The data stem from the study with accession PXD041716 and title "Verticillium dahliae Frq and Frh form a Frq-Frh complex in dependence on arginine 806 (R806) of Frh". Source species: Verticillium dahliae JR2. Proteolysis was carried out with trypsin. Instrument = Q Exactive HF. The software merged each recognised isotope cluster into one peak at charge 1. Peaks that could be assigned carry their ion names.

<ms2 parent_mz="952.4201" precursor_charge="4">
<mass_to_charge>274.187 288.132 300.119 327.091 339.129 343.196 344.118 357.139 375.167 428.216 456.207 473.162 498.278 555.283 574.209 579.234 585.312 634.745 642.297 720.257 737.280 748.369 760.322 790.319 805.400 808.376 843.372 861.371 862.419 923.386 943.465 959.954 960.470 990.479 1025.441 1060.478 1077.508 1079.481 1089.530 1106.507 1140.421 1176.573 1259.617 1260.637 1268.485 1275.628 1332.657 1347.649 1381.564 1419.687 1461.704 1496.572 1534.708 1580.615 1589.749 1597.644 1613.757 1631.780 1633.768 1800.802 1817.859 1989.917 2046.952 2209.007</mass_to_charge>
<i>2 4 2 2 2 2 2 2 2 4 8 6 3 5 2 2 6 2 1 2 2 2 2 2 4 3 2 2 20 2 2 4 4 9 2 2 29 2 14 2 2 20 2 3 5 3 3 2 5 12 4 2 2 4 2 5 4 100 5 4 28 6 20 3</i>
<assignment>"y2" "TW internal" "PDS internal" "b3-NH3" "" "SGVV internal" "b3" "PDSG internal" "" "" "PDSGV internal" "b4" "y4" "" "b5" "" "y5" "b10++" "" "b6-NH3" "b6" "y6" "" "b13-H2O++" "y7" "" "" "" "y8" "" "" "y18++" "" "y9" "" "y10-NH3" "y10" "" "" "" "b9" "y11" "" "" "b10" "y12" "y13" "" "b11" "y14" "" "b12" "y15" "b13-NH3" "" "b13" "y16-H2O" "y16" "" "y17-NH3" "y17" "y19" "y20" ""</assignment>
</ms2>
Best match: NDNETYC(cam)KDQLDTYGATWPDSGVVSQGGYSSHVR
Match confidence: 99%
PTMs: carbamidomethylation on C7
Molecular formula: C161H236N46O60S
Precursor mass error: -1.0 ppm
Cleavages seen: 27 of 33
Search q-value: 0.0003
Precursor neutral mass: 3805.651 Da
Order not shown by the fragments: N1-N3, C7-D9, S31-H32, V33-R34